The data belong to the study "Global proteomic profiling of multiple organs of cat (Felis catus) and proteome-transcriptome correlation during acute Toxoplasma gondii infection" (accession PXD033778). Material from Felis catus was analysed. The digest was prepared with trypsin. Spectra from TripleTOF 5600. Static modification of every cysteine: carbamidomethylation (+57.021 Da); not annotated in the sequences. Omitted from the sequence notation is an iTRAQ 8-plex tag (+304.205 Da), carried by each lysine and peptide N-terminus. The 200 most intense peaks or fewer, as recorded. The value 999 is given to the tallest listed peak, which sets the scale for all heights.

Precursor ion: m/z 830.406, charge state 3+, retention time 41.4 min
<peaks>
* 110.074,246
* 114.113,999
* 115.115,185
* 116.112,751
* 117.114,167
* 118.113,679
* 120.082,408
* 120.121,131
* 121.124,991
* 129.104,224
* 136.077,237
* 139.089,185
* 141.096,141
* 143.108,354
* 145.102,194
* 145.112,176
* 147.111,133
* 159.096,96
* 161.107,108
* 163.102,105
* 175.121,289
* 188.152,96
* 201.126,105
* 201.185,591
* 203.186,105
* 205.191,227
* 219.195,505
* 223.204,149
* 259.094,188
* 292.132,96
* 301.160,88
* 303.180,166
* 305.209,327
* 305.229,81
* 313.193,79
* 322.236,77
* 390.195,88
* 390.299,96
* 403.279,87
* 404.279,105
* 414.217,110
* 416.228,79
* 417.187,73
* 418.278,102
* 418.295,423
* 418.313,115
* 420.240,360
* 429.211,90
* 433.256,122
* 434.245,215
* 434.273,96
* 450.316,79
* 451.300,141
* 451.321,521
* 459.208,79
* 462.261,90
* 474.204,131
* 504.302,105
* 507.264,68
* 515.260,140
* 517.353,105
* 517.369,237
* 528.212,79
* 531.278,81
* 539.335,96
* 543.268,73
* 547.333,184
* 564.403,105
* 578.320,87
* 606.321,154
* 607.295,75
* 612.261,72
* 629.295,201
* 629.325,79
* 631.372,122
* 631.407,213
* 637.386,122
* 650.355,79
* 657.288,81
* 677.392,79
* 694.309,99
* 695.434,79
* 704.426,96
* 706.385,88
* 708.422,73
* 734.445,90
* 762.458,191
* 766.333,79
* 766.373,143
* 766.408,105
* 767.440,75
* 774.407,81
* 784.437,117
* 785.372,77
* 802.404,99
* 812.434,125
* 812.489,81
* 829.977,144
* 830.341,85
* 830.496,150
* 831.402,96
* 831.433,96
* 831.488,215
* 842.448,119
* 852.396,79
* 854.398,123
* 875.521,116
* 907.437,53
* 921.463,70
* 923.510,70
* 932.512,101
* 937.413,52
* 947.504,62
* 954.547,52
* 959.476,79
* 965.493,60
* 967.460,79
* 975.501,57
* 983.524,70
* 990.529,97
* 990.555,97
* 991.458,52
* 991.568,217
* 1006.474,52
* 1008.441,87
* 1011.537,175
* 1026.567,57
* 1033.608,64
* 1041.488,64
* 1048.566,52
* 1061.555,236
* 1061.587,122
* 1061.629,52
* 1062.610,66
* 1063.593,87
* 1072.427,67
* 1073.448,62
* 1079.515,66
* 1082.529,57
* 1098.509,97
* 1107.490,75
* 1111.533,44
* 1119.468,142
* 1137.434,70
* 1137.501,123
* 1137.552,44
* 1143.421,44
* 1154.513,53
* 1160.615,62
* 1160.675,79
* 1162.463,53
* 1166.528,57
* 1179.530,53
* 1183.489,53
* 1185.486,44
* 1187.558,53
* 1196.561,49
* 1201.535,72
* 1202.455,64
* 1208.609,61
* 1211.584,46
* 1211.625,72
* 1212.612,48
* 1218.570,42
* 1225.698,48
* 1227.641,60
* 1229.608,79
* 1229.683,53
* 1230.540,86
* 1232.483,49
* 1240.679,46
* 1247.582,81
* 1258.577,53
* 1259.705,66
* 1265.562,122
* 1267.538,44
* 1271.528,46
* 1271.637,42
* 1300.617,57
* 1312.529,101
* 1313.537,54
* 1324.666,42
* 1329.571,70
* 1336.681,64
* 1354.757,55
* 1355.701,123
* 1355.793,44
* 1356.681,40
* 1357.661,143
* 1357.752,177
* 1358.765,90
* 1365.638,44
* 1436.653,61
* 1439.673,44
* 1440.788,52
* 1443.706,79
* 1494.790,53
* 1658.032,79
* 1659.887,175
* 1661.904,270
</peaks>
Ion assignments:
175.121,y1
303.180,y2
1329.571,y10
418.295,b1
517.369,b2
631.407,b3
762.458,b4
875.521,b5
990.555,b6
1061.587,b7
1160.675,b8
1659.887,b12
414.217,y3-H2O
515.260,y4-CH4SO
528.212,y8-NH3²⁺
1137.501,y9-CH4SO
1183.489,y9-H2O
1265.562,y10-CH4SO
1312.529,y10-NH3
390.299,a1
1033.608,a7
110.074,H immonium
114.113,reporter
115.115,reporter
116.112,reporter
117.114,reporter
118.113,reporter
120.121,reporter
1313.537,y10-NH3 isotope
Hits:
#1 LVNMLDAVQENQHNM[+15.9949]EQR - 98%
Modifications: oxidation on M15
Calculated monoisotopic mass: 2488.2105 Da
Intensity explained: 25%
Bonds covered: 11 of 17
From protein: Caveolae associated protein 2 (CAVIN2, A0ABI7XUL2)
Location: 65-82
Observed mass: 2488.196 Da
Residues the ladder does not order: Q9-Q12, H13-E16